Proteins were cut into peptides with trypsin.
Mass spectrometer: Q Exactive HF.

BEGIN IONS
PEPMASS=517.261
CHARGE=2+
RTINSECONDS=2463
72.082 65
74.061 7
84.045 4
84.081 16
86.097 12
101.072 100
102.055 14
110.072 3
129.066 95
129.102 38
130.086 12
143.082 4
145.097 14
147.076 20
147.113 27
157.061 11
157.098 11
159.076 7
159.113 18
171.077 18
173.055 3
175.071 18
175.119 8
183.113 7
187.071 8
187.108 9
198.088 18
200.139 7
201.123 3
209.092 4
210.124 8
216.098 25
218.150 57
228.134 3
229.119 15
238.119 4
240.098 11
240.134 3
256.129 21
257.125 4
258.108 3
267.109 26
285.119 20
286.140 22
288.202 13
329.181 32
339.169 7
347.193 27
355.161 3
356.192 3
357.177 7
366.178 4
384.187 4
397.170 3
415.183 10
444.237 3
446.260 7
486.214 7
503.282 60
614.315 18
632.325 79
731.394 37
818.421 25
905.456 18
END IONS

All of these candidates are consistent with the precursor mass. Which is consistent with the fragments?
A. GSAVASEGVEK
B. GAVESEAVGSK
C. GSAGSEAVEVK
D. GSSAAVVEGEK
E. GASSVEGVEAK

GASSVEGVEAK (E).

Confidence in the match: 99%
Assignments: 147.113 y_1, 218.150 y_2, 347.193 y_3, 446.260 y_4, 503.282 y_5, 632.325 y_6, 731.394 y_7, 818.421 y_8, 905.456 y_9, 129.066 b_2, 216.098 b_3, 129.102 y_1-H2O, 130.086 y_1-NH3, 200.139 y_2-H2O, 201.123 y_2-NH3, 329.181 y_3-H2O, 614.315 y_6-H2O, 198.088 b_3-H2O, 285.119 b_4-H2O, 384.187 b_5-H2O, 101.072 a_2, 147.076 internal SS-CO, 157.061 internal SS-H2O, 157.098 internal GV, 159.076 internal AS, 159.113 internal SV-CO, 175.071 internal SS, 187.071 internal EG, 187.108 internal SV, 229.119 internal VE, 286.140 internal VEG, 357.177 internal GVEA, 415.183 internal EGVE, 72.082 imm. V, 84.045 imm. E-H2O, 84.081 imm. K-NH3, 102.055 imm. E